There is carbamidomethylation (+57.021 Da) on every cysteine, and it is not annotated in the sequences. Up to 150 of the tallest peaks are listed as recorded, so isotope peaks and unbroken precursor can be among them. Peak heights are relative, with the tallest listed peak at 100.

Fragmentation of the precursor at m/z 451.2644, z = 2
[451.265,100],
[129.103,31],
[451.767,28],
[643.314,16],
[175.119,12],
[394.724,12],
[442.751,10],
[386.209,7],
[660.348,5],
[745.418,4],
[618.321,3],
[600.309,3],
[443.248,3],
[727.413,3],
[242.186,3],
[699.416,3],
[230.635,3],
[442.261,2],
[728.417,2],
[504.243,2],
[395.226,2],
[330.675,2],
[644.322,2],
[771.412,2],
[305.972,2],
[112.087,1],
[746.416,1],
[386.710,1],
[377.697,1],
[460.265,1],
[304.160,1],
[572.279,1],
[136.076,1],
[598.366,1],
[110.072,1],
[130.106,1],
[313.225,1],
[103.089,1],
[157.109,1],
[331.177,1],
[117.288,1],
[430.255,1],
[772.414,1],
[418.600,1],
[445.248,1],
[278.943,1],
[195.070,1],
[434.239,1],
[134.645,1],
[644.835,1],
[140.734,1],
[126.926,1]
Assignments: 175.119 (y1 +R) | 304.160 (y2 +E) | 460.265 (y3 +R) | 660.348 (y5 +AE) | 330.675 (y5++) | 394.724 (y6++ +K) | 242.186 (b2 +LK) | 313.225 (b3 +A) | 442.261 (b4 +E) | 598.366 (b5 +R) | 727.413 (b6 +E) | 157.109 (y1-H2O) | 572.279 (y4-NH3) | 643.314 (y5-NH3) | 771.412 (y6-NH3) | 386.209 (y6-NH3++) | 699.416 (a6) | 442.751 (p-NH3++) | 451.265 (p++) | 112.087 (immonium R-NH3) | 331.177 (y5++ M+1) | 386.710 (y6-NH3++ M+1) | 395.226 (y6++ M+1) | 443.248 (p-NH3++ M+1) | 451.767 (p++ M+1) | 644.322 (y5-NH3 M+1) | 728.417 (b6 M+1) | 772.414 (y6-NH3 M+1)
Likeliest peptide: LKAERER (0.80)

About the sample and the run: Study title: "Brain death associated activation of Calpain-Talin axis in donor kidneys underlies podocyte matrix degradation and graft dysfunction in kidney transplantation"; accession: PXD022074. Source species: Homo sapiens. The sample: run type: fraction series; material: kidney cortex biopsy, pooled; fraction: gel slice 14. Enzyme used for proteolysis: trypsin. MS used: Q Exactive HF.